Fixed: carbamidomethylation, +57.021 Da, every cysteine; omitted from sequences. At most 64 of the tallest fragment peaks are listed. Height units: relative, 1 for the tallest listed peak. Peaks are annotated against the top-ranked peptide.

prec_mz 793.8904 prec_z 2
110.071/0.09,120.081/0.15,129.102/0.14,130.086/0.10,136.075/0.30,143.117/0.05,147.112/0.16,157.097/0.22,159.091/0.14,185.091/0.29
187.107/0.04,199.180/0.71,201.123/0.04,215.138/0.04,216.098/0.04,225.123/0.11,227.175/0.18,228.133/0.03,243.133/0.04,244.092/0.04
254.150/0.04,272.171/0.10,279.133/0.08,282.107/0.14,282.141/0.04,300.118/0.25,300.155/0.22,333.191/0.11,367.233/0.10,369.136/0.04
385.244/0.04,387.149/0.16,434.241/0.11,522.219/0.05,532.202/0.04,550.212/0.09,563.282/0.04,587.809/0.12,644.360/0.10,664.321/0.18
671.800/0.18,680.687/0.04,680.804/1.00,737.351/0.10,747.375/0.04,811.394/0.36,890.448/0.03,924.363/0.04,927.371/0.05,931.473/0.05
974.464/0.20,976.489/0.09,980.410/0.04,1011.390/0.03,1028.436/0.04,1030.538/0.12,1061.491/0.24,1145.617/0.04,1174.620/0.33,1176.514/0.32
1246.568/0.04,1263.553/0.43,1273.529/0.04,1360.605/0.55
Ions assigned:
- 147.112: y1 +K
- 333.191: y2 +W
- 434.241: y3 +T
- 563.282: y4 +E
- 664.321: y5 +T
- 811.394: y6 +F
- 974.464: y7 +Y
- 1061.491: y8 +S
- 1176.514: y9 +D
- 1263.553: y10 +S
- 1360.605: y11 +P
- 680.804: y11^2+
- 737.351: y12^2+ +L
- 227.175: b2 +IL
- 129.102: y1-H2O
- 130.086: y1-NH3
- 671.800: y11-H2O^2+
- 199.180: a2
- 157.097: internal PS-CO
- 185.091: internal PS
- 282.107: internal PSD-H2O
- 300.118: internal PSD
- 387.149: internal PSDS
- 550.212: internal PSDSY
- 120.081: imm(F)
- 136.075: imm(Y)
- 159.091: imm(W)
Peptide call: ILPSDSYFTETWK
Assignment confidence: secure
PTMs: none | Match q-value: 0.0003 | Neutral mass: 1585.766 Da | Residues whose order the peaks leave open: none

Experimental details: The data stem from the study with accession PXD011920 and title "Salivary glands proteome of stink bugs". Sample details: material: salivary glands (mature females); extract: soluble protein, trypsin digest. Cleavage enzyme: trypsin. The instrument in this experiment was Q Exactive Plus.